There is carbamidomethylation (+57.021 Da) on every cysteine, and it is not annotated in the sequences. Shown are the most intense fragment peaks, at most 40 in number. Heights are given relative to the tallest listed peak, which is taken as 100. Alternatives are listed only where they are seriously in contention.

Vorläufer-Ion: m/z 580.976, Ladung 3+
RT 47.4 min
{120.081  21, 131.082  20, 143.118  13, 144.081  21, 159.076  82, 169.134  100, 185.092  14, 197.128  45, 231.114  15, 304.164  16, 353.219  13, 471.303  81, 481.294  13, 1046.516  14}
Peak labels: 471.303 -> y(4) | 1046.516 -> y(9) | 159.076 -> b(2) | 131.082 -> a(2) | 169.134 -> int PV-CO | 197.128 -> int PV | 353.219 -> int PVVG
Top candidate: TGAPVVGITTEEDPKAR
P(correct): 0.60
Precursor neutral mass: 1739.906 Da

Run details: Sample: Microbacterium sp. LEw-1055. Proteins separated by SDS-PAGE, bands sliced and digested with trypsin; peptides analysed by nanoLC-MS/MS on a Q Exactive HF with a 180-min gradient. The sample: strain: Viu22. Proteins were proteolysed with trypsin. Acquisition instrument: Q Exactive HF.